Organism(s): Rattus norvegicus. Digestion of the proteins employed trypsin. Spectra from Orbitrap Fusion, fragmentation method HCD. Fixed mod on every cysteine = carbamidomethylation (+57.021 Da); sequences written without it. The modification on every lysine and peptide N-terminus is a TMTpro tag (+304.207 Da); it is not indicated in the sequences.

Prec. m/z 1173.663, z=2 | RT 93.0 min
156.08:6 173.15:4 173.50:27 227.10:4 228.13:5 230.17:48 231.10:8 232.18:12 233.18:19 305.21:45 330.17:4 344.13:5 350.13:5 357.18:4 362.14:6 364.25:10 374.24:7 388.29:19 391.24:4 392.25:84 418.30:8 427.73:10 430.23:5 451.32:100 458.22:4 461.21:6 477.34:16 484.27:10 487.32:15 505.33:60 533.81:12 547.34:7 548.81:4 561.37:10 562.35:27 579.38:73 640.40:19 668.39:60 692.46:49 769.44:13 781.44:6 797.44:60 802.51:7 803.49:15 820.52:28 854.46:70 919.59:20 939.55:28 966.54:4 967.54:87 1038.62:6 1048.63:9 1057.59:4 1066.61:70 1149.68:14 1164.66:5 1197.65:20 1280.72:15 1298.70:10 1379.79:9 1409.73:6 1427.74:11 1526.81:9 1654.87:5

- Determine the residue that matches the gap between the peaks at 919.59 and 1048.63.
  The gap amounts to 129.04; the matching residue is glutamate (E) at residue mass 129.04.

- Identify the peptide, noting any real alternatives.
  SLYEGLVMTEVQIQK
Match confidence: 99%

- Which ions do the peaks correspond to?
  451.32 is y1 +K, 579.38 is y2 +Q, 692.46 is y3 +I, 820.52 is y4 +Q, 919.59 is y5 +V, 1048.63 is y6 +E, 1149.68 is y7 +T, 1280.72 is y8 +M, 1379.79 is y9 +V, 392.25 is b1 +S, 505.33 is b2 +L, 668.39 is b3 +Y, 797.44 is b4 +E, 854.46 is b5 +G, 967.54 is b6 +L, 1066.61 is b7 +V, 1197.65 is b8 +M, 1298.70 is b9 +T, 1427.74 is b10 +E, 1526.81 is b11 +V, 1654.87 is b12 +Q, 561.37 is y2-H2O, 562.35 is y2-NH3, 802.51 is y4-H2O, 803.49 is y4-NH3, 487.32 is b2-H2O, 1409.73 is b10-H2O, 364.25 is a1, 477.34 is a2, 640.40 is a3, 769.44 is a4, 939.55 is a6, 1038.62 is a7, 1164.66 is prec-H2O++, 228.13 is int(VQ), 231.10 is int(TE), 330.17 is int(TEV), 344.13 is int(MTE-H2O), 350.13 is int(YEG), 357.18 is int(EVQ), 362.14 is int(MTE), 458.22 is int(TEVQ), 461.21 is int(VMTE), 305.21 is whole tag

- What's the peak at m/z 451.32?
  The ion observed at m/z 451.32 is y1. It represents the last residue (K), charge 1+.

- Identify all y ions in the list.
  y1, y2, y3, y4, y5, y6, y7, y8 and y9.

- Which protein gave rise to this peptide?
  GrpE protein homolog 1, mitochondrial (Grpel1, P97576), residues 139 to 153.